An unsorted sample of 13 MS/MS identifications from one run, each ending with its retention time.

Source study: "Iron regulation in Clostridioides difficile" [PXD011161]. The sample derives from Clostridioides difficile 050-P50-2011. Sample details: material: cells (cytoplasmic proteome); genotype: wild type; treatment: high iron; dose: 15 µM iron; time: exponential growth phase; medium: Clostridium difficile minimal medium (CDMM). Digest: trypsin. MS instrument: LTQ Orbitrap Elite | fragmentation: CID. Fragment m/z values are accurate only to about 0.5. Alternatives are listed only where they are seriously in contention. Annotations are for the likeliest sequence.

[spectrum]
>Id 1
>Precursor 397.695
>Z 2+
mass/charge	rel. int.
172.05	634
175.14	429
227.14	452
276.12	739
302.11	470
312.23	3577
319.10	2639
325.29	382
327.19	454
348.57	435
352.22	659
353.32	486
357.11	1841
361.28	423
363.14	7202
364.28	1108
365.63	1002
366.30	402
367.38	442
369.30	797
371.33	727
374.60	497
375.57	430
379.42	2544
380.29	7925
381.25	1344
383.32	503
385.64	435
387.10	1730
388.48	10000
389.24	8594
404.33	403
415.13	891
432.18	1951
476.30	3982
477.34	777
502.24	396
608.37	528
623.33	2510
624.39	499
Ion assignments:
y1 +R 175.14
y2 +T 276.12
y3 +S 363.14
y4 +I 476.30
y5 +M[+15.9949] 623.33
y5²⁺ 312.23
b2 +GN 172.05
b3 +M[+15.9949] 319.10
b4 +I 432.18
b3-NH3 302.11
b4-NH3 415.13
b5-NH3 502.24
parent-H2O²⁺ 388.48
y3 isotope 364.28
y4 isotope 477.34
y5 isotope 624.39
Suggested sequence: GNM[+15.9949]ISTR
Confidence in the match: 0.99
Alternative assignments: none close
RT: 11.3 min

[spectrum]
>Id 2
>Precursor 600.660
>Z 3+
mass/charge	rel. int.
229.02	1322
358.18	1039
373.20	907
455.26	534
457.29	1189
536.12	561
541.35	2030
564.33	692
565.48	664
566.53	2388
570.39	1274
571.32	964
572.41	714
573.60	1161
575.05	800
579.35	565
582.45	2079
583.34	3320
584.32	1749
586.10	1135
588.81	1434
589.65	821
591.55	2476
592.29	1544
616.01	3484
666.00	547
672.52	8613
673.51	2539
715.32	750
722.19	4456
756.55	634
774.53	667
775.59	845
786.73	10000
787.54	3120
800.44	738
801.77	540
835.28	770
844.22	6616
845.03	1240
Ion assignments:
y3 +PEK 373.20
y10²⁺ 566.53
y11²⁺ +V 616.01
y12²⁺ +L 672.52
y13²⁺ +V 722.19
y14²⁺ +E 786.73
y15²⁺ +D 844.22
b2 +ID 229.02
b3 +E 358.18
b4 +V 457.29
b5 +L 570.39
b7 +VS 756.55
Suggested sequence: IDEVLVSDISIKDPEK
Confidence in the match: 0.99
Alternative assignments: none close
RT: 58.8 min

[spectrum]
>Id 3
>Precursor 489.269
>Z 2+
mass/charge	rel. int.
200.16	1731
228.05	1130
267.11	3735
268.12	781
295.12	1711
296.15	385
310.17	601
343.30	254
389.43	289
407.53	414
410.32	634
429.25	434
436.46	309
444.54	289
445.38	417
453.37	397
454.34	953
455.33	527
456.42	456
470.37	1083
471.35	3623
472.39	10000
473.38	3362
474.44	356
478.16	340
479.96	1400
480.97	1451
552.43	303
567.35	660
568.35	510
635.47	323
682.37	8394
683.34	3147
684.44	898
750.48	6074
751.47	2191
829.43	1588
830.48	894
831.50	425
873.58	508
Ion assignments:
y5 635.47
y6 +D 750.48
b2 +NI 228.05
b3 +D 343.30
a2 200.16
y6 isotope 751.47
Suggested sequence: NIDLDFIK
Confidence in the match: 0.95
Alternative assignments: none close
RT: 65.5 min

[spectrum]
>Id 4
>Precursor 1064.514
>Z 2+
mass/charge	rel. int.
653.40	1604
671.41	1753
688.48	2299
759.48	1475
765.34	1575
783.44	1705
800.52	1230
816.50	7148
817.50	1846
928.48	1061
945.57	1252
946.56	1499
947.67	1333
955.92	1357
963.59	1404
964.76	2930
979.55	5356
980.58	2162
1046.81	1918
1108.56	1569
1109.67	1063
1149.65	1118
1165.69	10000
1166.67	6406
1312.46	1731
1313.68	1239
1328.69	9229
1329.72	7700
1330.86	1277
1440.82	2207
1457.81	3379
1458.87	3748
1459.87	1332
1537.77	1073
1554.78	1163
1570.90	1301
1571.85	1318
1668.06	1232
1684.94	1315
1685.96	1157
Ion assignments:
y7 688.48
y8 +A 759.48
y9 +G 816.50
y10 +Y 979.55
y11 +E 1108.56
y12 +G 1165.69
y13 +Y 1328.69
y14 +E 1457.81
y15 +L 1570.90
y16 +N 1684.94
y18²⁺ +NE 964.76
b6 671.41
b7 +E 800.52
b8 +Y 963.59
b10 +GE 1149.65
b14 1554.78
b6-H2O 653.40
b7-NH3 783.44
b8-H2O 945.57
b8-NH3 946.56
b14-NH3 1537.77
y9 isotope 817.50
y10 isotope 980.58
y11 isotope 1109.67
y12 isotope 1166.67
y13 isotope 1329.72
y14 isotope 1458.87
y15 isotope 1571.85
y16 isotope 1685.96
Suggested sequence: SINENLEYGEYGANLGSLGK
Confidence in the match: 0.99
Alternative assignments: none close
RT: 61.8 min

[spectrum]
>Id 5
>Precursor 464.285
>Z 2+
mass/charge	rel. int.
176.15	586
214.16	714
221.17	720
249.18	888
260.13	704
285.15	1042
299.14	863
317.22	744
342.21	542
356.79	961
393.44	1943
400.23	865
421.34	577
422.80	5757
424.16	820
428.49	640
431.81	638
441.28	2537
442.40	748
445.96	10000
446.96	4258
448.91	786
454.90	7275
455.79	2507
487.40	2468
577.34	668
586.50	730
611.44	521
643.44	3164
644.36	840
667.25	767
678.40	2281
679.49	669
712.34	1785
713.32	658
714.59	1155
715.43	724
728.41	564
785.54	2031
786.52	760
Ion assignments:
y3 +VAK 317.22
y5 +GI 487.40
y6 +V 586.50
y7 +G 643.44
y8 +A 714.59
y9 +A 785.54
y9²⁺ 393.44
b3 +AAA 214.16
b4 +A 285.15
b5 +G 342.21
b6 +V 441.28
b8 +GI 611.44
y3-H2O 299.14
parent-H2O²⁺ 454.90
b6 isotope 442.40
y7 isotope 644.36
y9 isotope 786.52
Suggested sequence: AAAAGVGIVAK
Confidence in the match: 0.99
Alternative assignments: none close
RT: 28.6 min

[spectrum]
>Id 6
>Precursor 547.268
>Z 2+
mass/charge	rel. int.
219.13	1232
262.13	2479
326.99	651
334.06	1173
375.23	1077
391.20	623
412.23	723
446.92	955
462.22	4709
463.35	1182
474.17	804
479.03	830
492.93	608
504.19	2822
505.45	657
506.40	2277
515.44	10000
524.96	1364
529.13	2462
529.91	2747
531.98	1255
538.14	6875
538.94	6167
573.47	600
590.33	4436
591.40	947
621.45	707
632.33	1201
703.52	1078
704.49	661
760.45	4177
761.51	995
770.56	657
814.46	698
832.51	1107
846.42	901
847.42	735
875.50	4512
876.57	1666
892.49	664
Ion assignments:
y2 +SR 262.13
y3 +I 375.23
y4 +S 462.22
y5 +Q 590.33
y6 +L 703.52
y7 +G 760.45
y8 +D 875.50
b2 +M[+15.9949]A 219.13
b3 +D 334.06
b4 +G 391.20
b5 +L 504.19
b6 +Q 632.33
b8 +SI 832.51
b8-H2O 814.46
parent-H2O²⁺ 538.14
y4 isotope 463.35
y5 isotope 591.40
y7 isotope 761.51
y8 isotope 876.57
Suggested sequence: M[+15.9949]ADGLQSISR
Confidence in the match: 0.99
Alternative assignments: none close
RT: 32.1 min

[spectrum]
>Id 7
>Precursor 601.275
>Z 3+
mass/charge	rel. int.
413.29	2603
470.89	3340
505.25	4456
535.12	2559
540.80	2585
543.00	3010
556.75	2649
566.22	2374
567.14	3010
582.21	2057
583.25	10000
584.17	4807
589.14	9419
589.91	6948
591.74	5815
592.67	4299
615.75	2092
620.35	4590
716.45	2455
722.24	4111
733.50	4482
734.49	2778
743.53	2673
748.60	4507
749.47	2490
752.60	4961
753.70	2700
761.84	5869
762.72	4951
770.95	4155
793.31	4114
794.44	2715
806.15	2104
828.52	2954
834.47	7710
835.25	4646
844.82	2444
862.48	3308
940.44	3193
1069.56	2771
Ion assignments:
y4 505.25
y5 +D 620.35
y6 +I 733.50
y7 +E 862.48
y9²⁺ +AF 540.80
y14²⁺ 844.82
b6 722.24
b7 +A 793.31
b8 +F 940.44
b8²⁺ 470.89
b9 +E 1069.56
b9²⁺ 535.12
b10²⁺ +I 591.74
b14²⁺ 828.52
y6-NH3 716.45
y6 isotope 734.49
b7 isotope 794.44
Suggested sequence: NYSEEVAFEIDQETK
Confidence in the match: 0.99
Alternative assignments: none close
RT: 60.6 min

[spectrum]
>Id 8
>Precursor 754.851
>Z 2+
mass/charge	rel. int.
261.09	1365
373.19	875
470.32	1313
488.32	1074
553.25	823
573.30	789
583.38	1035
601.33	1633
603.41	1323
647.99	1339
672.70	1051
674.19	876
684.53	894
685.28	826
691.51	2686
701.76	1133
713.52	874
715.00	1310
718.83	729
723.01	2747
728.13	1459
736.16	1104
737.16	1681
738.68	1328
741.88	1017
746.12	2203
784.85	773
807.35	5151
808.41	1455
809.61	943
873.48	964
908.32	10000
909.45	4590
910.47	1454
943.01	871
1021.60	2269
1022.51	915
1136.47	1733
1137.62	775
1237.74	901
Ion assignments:
y2 +NK 261.09
y5 +NDL 603.41
y7 +GM[+15.9949] 807.35
y8 +T 908.32
y9 +I 1021.60
y10 +D 1136.47
y11 +T 1237.74
b4 373.19
b5 +D 488.32
b6 +I 601.33
b5-H2O 470.32
b6-H2O 583.38
a6 573.30
parent-H2O²⁺ 746.12
y7 isotope 808.41
y8 isotope 909.45
y9 isotope 1022.51
y10 isotope 1137.62
Suggested sequence: VGDTDITGM[+15.9949]NDLNK
Confidence in the match: 0.99
Alternative assignments: none close
RT: 36.3 min

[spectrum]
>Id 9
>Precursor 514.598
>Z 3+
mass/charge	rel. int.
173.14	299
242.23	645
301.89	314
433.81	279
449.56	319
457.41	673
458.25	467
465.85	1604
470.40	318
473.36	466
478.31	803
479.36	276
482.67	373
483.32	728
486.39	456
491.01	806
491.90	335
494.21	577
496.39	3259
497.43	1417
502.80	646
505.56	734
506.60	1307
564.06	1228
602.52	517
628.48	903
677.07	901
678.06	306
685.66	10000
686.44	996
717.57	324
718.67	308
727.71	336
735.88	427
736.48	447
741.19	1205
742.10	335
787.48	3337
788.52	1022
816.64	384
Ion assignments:
y5 602.52
y6 +D 717.57
y7 +V 816.64
y9²⁺ +PV 506.60
y10²⁺ +N 564.06
y11²⁺ +E 628.48
y12²⁺ +N 685.66
y13²⁺ +T 735.88
y13³⁺ 491.01
b2 +AT 173.14
y4-H2O 483.32
Suggested sequence: ATNENPVVDTKPEK
Confidence in the match: 0.99
Alternative assignments: none close
RT: 23.7 min

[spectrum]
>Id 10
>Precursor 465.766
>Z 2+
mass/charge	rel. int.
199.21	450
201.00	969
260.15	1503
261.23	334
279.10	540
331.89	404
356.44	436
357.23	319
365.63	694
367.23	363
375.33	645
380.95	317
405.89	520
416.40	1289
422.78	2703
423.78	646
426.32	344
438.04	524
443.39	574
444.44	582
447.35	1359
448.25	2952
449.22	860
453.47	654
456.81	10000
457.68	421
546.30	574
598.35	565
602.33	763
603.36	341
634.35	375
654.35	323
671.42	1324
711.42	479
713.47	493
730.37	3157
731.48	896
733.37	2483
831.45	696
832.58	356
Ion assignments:
y2 +LK 260.15
y3 +D 375.33
y5 +NI 602.33
y6 +Q 730.37
y7 +T 831.45
y7²⁺ 416.40
b2 +VT 201.00
b4 +QN 443.39
b6 +ID 671.42
b4-NH3 426.32
b6-NH3 654.35
parent-H2O²⁺ 456.81
y5 isotope 603.36
y6 isotope 731.48
y7 isotope 832.58
Suggested sequence: VTQNIDLK
Confidence in the match: 0.99
Alternative assignments: none close
RT: 28.3 min

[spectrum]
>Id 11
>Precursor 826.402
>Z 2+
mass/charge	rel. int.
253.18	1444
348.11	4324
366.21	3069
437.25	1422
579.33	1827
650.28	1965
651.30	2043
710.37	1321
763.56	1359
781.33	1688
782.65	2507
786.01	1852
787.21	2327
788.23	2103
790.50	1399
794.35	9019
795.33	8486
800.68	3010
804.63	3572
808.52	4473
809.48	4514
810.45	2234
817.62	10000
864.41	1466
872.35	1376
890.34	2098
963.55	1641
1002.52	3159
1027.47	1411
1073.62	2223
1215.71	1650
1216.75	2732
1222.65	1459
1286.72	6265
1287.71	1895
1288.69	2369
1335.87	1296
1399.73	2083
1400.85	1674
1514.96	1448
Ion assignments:
y5 579.33
y6 +A 650.28
y7 +I 763.56
y8 +T 864.41
y9 +Y 1027.47
y11 +ST 1215.71
y12 +A 1286.72
y13 +I 1399.73
y14 +D 1514.96
b2 +HD 253.18
b3 +I 366.21
b4 +A 437.25
b9 1002.52
b10 +A 1073.62
b3-H2O 348.11
parent-H2O²⁺ 817.62
y12 isotope 1287.71
y13 isotope 1400.85
Suggested sequence: HDIASTYTIASM[+15.9949]TPK
Confidence in the match: 0.99
Alternative assignments: none close
RT: 41.7 min

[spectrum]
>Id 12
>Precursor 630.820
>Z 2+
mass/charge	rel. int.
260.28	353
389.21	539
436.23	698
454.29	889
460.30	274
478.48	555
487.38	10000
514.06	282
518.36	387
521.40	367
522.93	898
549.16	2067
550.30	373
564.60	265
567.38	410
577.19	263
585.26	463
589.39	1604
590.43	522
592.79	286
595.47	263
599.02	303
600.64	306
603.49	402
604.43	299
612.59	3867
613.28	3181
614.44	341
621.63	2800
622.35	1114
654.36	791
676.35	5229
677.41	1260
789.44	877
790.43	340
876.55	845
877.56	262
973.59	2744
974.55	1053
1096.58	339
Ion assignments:
y3 +ELK 389.21
y4 +E 518.36
y5 +A 589.39
y6 +S 676.35
y7 +L 789.44
y8 +S 876.55
y9 +P 973.59
y9²⁺ 487.38
y10²⁺ +A 522.93
b6 585.26
b5-H2O 454.29
b6-H2O 567.38
b7-H2O 654.36
b11-H2O 1096.58
parent-H2O²⁺ 621.63
y5 isotope 590.43
y6 isotope 677.41
y7 isotope 790.43
y8 isotope 877.56
y9 isotope 974.55
Suggested sequence: ESAPSLSAEELK
Confidence in the match: 0.99
Alternative assignments: none close
RT: 41.7 min

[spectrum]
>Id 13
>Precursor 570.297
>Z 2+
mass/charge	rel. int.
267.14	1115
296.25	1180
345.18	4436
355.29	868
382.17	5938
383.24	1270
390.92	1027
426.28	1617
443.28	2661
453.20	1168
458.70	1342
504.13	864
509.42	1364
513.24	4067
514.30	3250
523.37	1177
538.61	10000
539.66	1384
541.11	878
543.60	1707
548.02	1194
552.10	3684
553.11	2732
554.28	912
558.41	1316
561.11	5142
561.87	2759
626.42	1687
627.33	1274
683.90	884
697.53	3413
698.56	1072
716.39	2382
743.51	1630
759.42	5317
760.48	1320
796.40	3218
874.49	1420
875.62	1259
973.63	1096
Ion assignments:
y3 +AHK 355.29
y4 +A 426.28
y5 +S 513.24
y6 +L 626.42
y7 +A 697.53
b3 +[-17.0265]-QIA 296.25
b4 +M[+15.9949] 443.28
parent-H2O²⁺ 561.11
y7 isotope 698.56
Suggested sequence: [-17.0265]-QIAM[+15.9949]ALSAAHK
Confidence in the match: 0.99
Alternative assignments: none close
RT: 45.1 min